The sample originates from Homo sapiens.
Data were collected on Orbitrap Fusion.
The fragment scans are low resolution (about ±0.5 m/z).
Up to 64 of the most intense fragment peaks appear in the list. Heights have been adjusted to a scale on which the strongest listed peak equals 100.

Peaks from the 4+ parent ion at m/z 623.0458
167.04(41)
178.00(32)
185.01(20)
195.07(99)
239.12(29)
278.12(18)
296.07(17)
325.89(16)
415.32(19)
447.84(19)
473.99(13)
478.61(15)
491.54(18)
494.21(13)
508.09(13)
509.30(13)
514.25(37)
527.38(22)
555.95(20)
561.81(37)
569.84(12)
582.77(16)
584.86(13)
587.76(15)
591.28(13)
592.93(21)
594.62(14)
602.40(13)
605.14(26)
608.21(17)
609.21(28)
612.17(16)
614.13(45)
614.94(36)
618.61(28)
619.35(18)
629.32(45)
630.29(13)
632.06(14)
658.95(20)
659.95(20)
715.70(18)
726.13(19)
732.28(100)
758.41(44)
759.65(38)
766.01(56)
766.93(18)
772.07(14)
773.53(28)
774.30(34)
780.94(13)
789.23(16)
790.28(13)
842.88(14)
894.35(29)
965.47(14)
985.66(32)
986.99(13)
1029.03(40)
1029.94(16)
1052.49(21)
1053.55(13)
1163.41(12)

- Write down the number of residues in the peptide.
  Peptide length = 22 residues.

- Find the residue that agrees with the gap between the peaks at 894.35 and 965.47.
  The residue matching the gap of 71.12 is alanine (A), residue mass 71.04.

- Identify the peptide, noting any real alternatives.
  * GHTHSSAEHDK[+8.0142]NQSAK[+8.0142]EDVTER[+10.0083] (confident)

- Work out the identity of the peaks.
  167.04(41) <a2 or y1-H2O>
178.00(32) <unknown>
185.01(20) <y1>
195.07(99) <b2>
239.12(29) <unknown>
278.12(18) <b3-H2O>
296.07(17) <b3>
325.89(16) <unknown>
415.32(19) <y3>
447.84(19) <y7++>
473.99(13) <unknown>
478.61(15) <unknown>
491.54(18) <unknown>
494.21(13) <unknown>
508.09(13) <unknown>
509.30(13) <unknown>
514.25(37) <y4>
527.38(22) <unknown>
555.95(20) <unknown>
561.81(37) <y14+++>
569.84(12) <unknown>
582.77(16) <unknown>
584.86(13) <unknown>
587.76(15) <unknown>
591.28(13) <unknown>
592.93(21) <unknown>
594.62(14) <unknown>
602.40(13) <unknown>
605.14(26) <unknown>
608.21(17) <unknown>
609.21(28) <unknown>
612.17(16) <unknown>
614.13(45) <unknown>
614.94(36) <unknown>
618.61(28) <precursor-H2O++++>
619.35(18) <unknown>
629.32(45) <y5>
630.29(13) <y5 iso1>
632.06(14) <unknown>
658.95(20) <unknown>
659.95(20) <unknown>
715.70(18) <y12++>
726.13(19) <unknown>
732.28(100) <y19+++>
758.41(44) <y6>
759.65(38) <unknown>
766.01(56) <y20+++>
766.93(18) <unknown>
772.07(14) <unknown>
773.53(28) <y13++>
774.30(34) <unknown>
780.94(13) <unknown>
789.23(16) <b8-H2O or b15-H2O++>
790.28(13) <unknown>
842.88(14) <unknown>
894.35(29) <y7>
965.47(14) <y8>
985.66(32) <y17++>
986.99(13) <unknown>
1029.03(40) <y18++>
1029.94(16) <unknown>
1052.49(21) <y9>
1053.55(13) <y9 iso1>
1163.41(12) <unknown>

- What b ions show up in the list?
  b2 and b3.

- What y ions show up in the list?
  y1, y3, y4, y5, y6, y7, y8, y9, y12, y13, y14, y17, y18, y19 and y20.

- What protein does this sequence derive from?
  Sex comb on midleg-like protein 2 (SCML2, Q9UQR0), residues 472 to 493.